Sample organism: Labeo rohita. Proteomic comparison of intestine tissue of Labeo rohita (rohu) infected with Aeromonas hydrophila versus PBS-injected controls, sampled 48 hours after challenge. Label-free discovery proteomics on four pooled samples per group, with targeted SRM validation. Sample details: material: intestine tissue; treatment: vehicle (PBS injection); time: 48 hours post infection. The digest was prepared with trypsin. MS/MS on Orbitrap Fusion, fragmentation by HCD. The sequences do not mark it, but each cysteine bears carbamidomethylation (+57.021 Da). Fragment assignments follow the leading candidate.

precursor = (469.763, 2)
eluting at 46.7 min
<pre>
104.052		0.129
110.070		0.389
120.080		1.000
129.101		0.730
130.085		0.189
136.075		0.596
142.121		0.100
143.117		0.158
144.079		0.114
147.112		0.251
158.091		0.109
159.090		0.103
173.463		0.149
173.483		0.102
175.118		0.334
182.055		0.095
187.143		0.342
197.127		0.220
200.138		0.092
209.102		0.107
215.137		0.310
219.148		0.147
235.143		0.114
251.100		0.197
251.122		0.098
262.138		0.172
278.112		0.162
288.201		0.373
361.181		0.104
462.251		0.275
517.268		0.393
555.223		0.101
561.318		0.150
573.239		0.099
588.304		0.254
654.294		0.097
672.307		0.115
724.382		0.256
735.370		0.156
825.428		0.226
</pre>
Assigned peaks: 147.112 -> y1 +K, 262.138 -> y2 +D, 462.251 -> y4 +SL, 561.318 -> y5 +V, 724.382 -> y6 +Y, 825.428 -> y7 +T, 215.137 -> b2 +IT, 129.101 -> y1-H2O, 130.085 -> y1-NH3, 197.127 -> b2-H2O, 187.143 -> a2, 136.075 -> immonium Y
What it could be:
1) ITYVSLDK (0.99)
Elemental formula: C43H71N9O14; Bonds covered: 6 of 7; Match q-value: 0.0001; Measured neutral mass: 937.511 Da; Order not shown by the fragments: S5-L6